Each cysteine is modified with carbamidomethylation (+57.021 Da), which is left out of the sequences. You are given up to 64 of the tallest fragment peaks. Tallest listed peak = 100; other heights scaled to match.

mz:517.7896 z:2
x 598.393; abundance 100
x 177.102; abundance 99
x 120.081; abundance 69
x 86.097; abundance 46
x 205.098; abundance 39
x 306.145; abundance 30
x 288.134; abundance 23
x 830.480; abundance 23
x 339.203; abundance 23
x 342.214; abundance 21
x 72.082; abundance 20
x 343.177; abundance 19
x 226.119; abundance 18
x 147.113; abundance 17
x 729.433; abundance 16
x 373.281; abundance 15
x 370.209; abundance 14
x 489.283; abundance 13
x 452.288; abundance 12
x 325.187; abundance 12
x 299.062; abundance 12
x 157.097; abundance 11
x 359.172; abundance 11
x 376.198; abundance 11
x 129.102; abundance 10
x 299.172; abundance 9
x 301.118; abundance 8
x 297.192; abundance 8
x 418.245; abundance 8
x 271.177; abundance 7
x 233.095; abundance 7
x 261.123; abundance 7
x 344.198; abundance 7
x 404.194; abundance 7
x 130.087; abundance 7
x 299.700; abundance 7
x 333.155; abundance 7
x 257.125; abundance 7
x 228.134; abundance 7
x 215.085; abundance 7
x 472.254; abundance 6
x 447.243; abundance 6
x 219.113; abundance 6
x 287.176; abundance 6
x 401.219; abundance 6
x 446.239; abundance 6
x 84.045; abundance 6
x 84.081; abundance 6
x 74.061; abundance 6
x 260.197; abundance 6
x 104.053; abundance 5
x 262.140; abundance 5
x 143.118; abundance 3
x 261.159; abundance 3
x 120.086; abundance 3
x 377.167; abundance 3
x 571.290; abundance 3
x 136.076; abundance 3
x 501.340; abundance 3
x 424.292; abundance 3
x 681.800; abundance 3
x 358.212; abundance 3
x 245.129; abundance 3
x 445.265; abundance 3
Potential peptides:
  GFTMPQLLK (very strong)
Mass error: +1.6 ppm; Intensity explained: 68%; Bond coverage: 8 of 8; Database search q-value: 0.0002; Protein: Sll1693 protein (sll1693, P73705); Taxon: Synechocystis sp.; Precursor neutral mass: 1033.565 Da; Residues whose order the peaks leave open: none
Explained peaks:
74.061 immonium T
84.045 immonium Q-NH3
84.081 immonium K-NH3
86.097 immonium L/I
104.053 immonium M
120.081 immonium F
129.102 y(1)-H2O
130.087 y(1)-NH3
147.113 y(1)
177.102 a(2)
205.098 b(2)
215.085 internal TM-H2O
226.119 internal PQ
233.095 internal TM
260.197 y(2)
288.134 b(3)-H2O
299.700 y(5)²⁺
306.145 b(3)
339.203 internal PQL
373.281 y(3)
452.288 internal PQLL
489.283 y(8)²⁺
501.340 y(4)
598.393 y(5)
729.433 y(6)
830.480 y(7)

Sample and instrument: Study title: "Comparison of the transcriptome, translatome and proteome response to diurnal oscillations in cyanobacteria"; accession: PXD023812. Sample from Synechocystis sp. PCC 6803 substr. GT-I. Sample details: strain: PCC 6803 substrain GT-I; material: cells; medium: BG-11; setting: turbidostat photobioreactor, artificial day-night light regime, 7% CO2. The enzyme used for digestion was trypsin. Mass spectrometer Q Exactive HF, fragmentation HCD.